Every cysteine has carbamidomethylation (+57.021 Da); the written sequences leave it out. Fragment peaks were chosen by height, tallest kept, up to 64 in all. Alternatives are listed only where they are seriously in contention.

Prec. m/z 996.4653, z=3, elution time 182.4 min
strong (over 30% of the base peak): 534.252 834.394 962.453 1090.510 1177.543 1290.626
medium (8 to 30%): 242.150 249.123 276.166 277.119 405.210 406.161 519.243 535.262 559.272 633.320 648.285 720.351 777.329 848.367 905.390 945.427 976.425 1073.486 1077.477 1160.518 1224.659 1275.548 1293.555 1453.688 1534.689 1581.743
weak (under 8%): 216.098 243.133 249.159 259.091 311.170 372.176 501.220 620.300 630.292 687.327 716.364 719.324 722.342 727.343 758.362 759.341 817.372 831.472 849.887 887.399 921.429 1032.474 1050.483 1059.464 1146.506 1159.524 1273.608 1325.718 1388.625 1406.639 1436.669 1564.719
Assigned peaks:
m/z 276.166: y2 +TR
m/z 405.210: y3 +E
m/z 534.252: y4 +E
m/z 633.320: y5 +V
m/z 720.351: y6 +S
m/z 834.394: y7 +N
m/z 962.453: y8 +Q
m/z 1090.510: y9 +Q
m/z 1177.543: y10 +S
m/z 1290.626: y11 +L
m/z 1453.688: y12 +Y
m/z 727.343: y12(2+)
m/z 1581.743: y13 +Q
m/z 277.119: b2 +FE
m/z 406.161: b3 +E
m/z 519.243: b4 +L
m/z 648.285: b5 +E
m/z 777.329: b6 +E
m/z 848.367: b7 +A
m/z 905.390: b8 +G
m/z 976.425: b9 +A
m/z 1077.477: b10 +T
m/z 1293.555: b12 +SE
m/z 1406.639: b13 +L
m/z 1534.689: b14 +Q
m/z 817.372: y7-17
m/z 945.427: y8-17
m/z 1073.486: y9-17
m/z 1159.524: y10-18
m/z 1160.518: y10-17
m/z 1273.608: y11-17
m/z 1436.669: y12-17
m/z 1564.719: y13-17
m/z 1059.464: b10-18
m/z 1275.548: b12-18
m/z 1388.625: b13-18
m/z 249.123: a2
m/z 216.098: internal SQ
m/z 242.150: internal LQ
m/z 243.133: internal EL
m/z 259.091: internal EE
m/z 372.176: internal EEL
m/z 501.220: internal EELE
Likeliest peptide: FEELEEAGATSELQYLSQQNSVEETR
Certainty: high, 99%
Chemical formula: C126H195N33O51 | Theoretical neutral mass: 2986.3680 Da | Precursor error: +2.0 ppm | Share of listed intensity explained: 84% | Bond coverage: 22 of 25 | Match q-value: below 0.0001 | Stretches of unproven order: F1-E2, S11-E12, T25-R26

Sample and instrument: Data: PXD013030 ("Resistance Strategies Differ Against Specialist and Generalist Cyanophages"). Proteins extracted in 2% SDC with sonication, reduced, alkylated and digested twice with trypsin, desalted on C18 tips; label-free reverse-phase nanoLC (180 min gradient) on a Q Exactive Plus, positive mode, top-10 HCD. Sample details: organism: Synechococcus; treatment: cyanophage infection. The digesting enzyme was trypsin. Note that fragmentation was by HCD.